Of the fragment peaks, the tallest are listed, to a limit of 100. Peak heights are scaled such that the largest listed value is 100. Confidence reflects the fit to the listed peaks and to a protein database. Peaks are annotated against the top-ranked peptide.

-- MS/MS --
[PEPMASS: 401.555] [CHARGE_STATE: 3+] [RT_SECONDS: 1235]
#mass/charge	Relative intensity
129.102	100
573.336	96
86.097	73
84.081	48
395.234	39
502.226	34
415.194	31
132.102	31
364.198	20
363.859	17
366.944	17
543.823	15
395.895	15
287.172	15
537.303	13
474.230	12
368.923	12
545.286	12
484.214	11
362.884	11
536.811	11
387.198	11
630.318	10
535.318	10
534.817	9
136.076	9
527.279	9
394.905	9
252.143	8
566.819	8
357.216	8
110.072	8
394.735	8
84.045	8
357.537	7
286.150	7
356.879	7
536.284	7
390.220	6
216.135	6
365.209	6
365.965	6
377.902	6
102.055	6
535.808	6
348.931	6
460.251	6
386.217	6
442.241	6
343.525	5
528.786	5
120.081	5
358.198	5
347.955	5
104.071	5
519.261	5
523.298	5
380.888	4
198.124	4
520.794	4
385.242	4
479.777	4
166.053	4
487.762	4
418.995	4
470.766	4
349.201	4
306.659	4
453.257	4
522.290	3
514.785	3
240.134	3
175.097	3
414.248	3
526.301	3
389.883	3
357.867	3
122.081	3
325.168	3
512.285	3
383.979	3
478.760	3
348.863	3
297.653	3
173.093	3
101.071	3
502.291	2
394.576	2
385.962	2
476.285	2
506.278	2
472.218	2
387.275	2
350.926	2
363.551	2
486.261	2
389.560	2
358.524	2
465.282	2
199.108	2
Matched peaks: {"132.10": "y1+ +L", "476.29": "y4+ +RTS", "573.34": "y5+ +P", "287.17": "y5++", "394.74": "y7++ +SK", "286.15": "b2+ +RE", "415.19": "b3+ +E", "502.23": "b4+ +S", "630.32": "b5+ +K", "442.24": "b7++ +PR", "536.28": "b9++ +TS", "386.22": "y7-NH3++", "484.21": "b4-H2O+", "306.66": "b5-H2O++", "527.28": "b9-H2O++", "387.20": "a3+", "474.23": "a4+", "84.05": "imm E-H2O", "84.08": "imm K-NH3", "86.10": "imm L/I", "102.06": "imm E"}
Matches: {"REESKPRTSL": "99%"}
Mods: none
Formula: C49H87N17O18
Calculated monoisotopic mass: 1201.6415 Da
Cleavages seen: 7 of 9
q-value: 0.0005
Precursor neutral mass: 1201.643 Da

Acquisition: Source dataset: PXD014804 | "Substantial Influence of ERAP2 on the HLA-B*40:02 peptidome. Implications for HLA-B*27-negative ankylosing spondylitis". This one is from Homo sapiens. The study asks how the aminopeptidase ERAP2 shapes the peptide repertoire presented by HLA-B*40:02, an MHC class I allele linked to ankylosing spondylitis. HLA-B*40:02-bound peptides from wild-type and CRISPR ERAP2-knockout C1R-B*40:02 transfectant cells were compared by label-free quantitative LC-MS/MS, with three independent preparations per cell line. Experimental condition: strain: HMy2.C1R transfected with HLA-B*40:02; material: B lymphoblastoid cells; extract: HLA class I-bound peptides (W6/32 immunoaffinity, acid elution). Measurement was carried out with no protease digestion. Instrument: Q Exactive, HCD.